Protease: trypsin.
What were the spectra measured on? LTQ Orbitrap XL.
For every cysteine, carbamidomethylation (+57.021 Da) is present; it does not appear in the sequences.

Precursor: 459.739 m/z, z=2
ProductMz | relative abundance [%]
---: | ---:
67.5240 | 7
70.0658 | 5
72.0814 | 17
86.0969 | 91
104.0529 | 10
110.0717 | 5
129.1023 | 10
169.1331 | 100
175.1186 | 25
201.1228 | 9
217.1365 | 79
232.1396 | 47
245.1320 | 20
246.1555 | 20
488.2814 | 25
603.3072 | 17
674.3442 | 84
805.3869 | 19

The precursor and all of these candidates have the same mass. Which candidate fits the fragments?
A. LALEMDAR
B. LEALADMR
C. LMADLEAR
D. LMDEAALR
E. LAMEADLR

C, that is, LMADLEAR.

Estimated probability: 0.99
Annotation: 86.0969: immonium L/I, 104.0529: immonium M, 175.1186: y1, 217.1365: a2, 245.1320: b2, 246.1555: y2, 488.2814: y4, 603.3072: y5, 674.3442: y6, 805.3869: y7